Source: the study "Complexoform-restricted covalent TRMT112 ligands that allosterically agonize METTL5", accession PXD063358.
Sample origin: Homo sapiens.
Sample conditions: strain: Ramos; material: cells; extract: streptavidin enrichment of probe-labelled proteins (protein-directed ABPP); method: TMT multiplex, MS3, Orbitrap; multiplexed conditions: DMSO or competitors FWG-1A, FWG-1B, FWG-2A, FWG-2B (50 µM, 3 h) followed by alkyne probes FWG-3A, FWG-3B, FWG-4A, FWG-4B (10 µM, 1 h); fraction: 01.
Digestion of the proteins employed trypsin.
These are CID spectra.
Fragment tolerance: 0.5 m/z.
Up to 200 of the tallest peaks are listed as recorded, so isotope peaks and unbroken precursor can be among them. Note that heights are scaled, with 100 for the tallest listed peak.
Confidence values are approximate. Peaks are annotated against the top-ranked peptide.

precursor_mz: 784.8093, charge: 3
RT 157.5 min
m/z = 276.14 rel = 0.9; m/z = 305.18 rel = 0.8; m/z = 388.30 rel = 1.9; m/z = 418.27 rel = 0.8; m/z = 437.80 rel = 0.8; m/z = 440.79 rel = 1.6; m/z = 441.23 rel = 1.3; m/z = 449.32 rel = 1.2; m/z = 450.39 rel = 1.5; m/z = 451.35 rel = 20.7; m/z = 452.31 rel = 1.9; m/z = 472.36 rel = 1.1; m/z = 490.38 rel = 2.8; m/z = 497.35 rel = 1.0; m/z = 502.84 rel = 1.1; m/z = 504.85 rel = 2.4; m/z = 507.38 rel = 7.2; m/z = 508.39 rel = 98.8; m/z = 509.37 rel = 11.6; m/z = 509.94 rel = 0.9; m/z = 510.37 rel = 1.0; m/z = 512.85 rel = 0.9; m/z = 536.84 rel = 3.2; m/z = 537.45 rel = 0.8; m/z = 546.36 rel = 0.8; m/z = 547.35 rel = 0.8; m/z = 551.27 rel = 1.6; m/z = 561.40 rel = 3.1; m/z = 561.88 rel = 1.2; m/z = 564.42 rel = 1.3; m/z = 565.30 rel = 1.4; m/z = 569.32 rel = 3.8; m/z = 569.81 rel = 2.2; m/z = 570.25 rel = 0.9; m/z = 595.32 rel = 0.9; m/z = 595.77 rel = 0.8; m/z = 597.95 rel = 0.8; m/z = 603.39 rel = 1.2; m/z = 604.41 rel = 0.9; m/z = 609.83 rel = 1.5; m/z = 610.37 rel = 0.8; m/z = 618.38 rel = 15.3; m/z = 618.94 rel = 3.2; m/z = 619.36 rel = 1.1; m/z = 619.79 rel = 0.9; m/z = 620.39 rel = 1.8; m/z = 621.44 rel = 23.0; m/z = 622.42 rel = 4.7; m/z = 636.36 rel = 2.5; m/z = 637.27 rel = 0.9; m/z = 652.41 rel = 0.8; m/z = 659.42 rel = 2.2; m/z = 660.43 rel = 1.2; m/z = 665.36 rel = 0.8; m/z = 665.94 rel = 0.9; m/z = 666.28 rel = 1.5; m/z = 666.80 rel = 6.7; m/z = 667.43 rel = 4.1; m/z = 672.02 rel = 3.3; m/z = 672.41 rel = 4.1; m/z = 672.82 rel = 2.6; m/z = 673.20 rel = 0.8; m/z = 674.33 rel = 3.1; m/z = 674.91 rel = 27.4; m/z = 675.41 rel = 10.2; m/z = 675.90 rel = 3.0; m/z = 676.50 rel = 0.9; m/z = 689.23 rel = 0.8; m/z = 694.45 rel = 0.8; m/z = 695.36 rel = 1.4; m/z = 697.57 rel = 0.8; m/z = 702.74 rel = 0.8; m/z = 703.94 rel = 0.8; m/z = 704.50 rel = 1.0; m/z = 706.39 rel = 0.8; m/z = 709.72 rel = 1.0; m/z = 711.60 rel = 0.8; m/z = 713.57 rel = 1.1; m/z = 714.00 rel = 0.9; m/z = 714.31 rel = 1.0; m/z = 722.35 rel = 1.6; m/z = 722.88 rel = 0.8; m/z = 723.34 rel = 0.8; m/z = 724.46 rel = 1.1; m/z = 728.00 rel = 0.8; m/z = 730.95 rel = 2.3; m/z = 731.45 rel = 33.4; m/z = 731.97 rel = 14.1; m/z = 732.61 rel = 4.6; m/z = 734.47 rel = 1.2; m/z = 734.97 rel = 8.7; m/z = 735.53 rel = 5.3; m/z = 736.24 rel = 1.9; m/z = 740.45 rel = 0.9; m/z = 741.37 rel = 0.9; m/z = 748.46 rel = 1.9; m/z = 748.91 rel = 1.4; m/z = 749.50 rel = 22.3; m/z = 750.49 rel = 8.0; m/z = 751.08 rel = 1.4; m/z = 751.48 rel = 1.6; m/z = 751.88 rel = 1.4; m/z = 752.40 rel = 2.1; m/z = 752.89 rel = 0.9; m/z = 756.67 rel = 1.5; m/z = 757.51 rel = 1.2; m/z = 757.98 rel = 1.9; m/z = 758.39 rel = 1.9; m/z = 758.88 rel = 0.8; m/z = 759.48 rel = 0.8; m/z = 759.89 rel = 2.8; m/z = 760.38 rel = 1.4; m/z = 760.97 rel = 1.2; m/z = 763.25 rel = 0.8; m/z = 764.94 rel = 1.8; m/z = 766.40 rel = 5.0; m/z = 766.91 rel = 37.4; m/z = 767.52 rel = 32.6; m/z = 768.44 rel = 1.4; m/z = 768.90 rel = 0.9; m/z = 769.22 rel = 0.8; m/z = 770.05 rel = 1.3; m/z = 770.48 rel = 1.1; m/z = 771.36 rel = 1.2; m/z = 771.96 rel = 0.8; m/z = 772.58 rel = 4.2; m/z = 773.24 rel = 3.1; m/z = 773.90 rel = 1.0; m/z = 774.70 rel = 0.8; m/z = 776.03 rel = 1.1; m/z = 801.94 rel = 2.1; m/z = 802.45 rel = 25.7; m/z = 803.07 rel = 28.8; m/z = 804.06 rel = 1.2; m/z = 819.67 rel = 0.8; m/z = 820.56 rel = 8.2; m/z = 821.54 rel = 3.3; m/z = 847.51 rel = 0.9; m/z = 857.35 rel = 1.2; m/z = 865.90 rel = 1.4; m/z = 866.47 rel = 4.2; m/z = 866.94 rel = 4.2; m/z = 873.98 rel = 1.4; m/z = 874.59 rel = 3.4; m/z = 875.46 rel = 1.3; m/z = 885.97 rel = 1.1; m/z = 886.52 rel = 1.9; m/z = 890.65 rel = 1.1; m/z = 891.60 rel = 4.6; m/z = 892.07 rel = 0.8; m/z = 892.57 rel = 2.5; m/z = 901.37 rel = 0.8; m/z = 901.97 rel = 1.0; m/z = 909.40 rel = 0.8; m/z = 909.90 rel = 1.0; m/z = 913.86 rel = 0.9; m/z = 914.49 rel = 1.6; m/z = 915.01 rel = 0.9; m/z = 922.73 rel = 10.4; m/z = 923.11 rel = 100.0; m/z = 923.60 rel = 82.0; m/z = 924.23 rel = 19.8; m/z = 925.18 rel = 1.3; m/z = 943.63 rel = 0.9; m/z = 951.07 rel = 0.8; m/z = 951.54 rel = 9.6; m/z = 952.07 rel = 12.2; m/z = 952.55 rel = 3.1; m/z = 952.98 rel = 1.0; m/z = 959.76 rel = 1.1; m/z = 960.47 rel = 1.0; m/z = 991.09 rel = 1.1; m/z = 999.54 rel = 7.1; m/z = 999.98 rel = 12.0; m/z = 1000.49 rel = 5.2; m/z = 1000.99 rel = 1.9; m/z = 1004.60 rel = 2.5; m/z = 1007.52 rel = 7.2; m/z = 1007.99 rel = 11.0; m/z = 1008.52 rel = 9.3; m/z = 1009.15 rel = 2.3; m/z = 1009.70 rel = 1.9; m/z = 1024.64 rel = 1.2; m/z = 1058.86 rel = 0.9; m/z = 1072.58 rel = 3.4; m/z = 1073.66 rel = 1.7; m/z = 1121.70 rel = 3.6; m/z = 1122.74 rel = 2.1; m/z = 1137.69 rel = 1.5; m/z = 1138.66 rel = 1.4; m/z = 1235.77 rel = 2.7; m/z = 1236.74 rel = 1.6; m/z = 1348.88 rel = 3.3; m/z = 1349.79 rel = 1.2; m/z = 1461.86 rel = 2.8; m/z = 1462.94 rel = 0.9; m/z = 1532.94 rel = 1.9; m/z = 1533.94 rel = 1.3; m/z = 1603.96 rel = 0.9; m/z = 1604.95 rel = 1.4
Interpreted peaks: 451.35 is y1 +K(tmtpro), 508.39 is y2 +G, 621.44 is y3 +L, 749.50 is y4 +Q, 820.56 is y5 +A, 891.60 is y6 +A, 1004.60 is y7 +L, 659.42 is b4, 772.58 is b5 +L, 1072.58 is b8 +NGE, 536.84 is b8++, 1235.77 is b9 +Y, 618.38 is b9++, 1348.88 is b10 +L, 674.91 is b10++, 1461.86 is b11 +L, 731.45 is b11++, 766.91 is b12++ +A, 866.47 is b14++ +AQ, 923.11 is b15++ +L, 951.54 is b16++ +G, 490.38 is y2-H2O, 874.59 is y6-NH3, 802.45 is b13++ or y5-H2O, 452.31 is y1 isotope, 509.37 is y2 isotope, 622.42 is y3 isotope, 660.43 is b4 isotope, 750.49 is y4 isotope, 821.54 is y5 isotope, 875.46 is y6-NH3 isotope, 1073.66 is b8 isotope, 1236.74 is b9 isotope, 1349.79 is b10 isotope, 1462.94 is b11 isotope
Candidates:
1. (tmtpro)-GLALLNGEYLLAAQLGK(tmtpro) - 0.99
Modified residues: a TMTpro tag on the N-terminus and a TMTpro tag on K17
Formula: C96[13C]14H184N22[15N]4O29
Explained intensity: 50%
Precursor neutral mass: 2351.406 Da